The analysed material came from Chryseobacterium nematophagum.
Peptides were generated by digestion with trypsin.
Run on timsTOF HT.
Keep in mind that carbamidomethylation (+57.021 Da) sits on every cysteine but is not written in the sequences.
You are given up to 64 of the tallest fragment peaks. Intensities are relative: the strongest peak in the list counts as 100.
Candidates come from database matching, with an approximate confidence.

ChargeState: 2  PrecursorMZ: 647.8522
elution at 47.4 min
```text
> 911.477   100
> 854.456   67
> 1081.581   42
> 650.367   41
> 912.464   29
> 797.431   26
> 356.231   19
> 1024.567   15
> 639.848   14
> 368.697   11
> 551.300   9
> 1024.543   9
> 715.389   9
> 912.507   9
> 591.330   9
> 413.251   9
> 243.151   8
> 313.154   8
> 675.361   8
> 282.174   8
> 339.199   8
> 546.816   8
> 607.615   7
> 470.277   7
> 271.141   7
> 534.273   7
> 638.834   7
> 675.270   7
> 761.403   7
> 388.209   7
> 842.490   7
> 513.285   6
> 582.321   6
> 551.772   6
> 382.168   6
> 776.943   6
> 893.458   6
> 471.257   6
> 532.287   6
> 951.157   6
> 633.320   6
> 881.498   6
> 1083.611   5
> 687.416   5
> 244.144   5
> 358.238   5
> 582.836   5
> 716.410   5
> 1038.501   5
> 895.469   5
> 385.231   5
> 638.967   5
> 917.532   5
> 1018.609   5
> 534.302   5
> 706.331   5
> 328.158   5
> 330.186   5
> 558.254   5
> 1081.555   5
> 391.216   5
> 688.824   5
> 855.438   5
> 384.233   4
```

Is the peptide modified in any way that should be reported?
No modifications to list.

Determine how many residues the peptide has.
The peptide is 13 residues long.

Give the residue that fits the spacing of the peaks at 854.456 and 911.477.
The spacing comes out at 57.021. That corresponds to glycine (G), residue mass 57.021.

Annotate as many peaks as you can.
y4 = 551.300; y5 +V = 650.367; y6 +F = 797.431; y7 +G = 854.456; y8 +G = 911.477; y9 +L = 1024.567; y10 +G = 1081.581; b4 = 271.141; y4-NH3 = 534.273; y8-H2O = 893.458; y10-H2O^2 = 532.287; y11-NH3^2 = 582.321; b10-NH3 = 855.438

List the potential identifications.
GGVGLGGFVQTFR
Confidence: very strong

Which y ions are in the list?
y4, y5, y6, y7, y8, y9 and y10.

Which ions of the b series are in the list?
b4.

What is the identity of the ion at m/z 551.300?
The peak at m/z 551.300 comes from y4, that is, the last 4 residues (QTFR), charge 1+.

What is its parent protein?
SusC/RagA family TonB-linked outer membrane protein (D1631_09325, A0A3M7TF19), residues 678 to 690; number of other genes with the same peptide: 1.